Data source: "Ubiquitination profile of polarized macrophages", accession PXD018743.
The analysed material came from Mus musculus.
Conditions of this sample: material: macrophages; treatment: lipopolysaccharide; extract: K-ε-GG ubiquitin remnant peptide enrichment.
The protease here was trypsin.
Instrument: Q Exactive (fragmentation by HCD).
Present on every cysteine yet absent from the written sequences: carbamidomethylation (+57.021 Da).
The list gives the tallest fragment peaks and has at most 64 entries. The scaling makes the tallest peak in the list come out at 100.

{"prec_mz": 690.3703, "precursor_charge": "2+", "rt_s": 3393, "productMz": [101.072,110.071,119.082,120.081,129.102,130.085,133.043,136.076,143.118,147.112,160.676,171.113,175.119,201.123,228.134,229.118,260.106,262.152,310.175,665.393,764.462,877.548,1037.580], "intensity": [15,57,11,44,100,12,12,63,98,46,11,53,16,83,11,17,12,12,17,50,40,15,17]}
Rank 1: GLGDCLVK(+114.04)IYK
Match confidence: 99%
Mods: a diglycine remnant of ubiquitin on K8 | Molecular formula: C61H102N16O18S | Precursor error: -1.3 ppm | Explained intensity: 66% | From protein: ADP/ATP translocase 2 (Slc25a5, P51881)
Fragment ions: y_1-H2O 129.102, a_2 143.118, imm Y 136.076, b_2 171.113, y_4 665.393, y_1 147.112, y_5 764.462, y_7 1037.580, y_2 310.175, y_6 877.548, y_1-NH3 130.085, imm C(cam) 133.043, b_3 228.134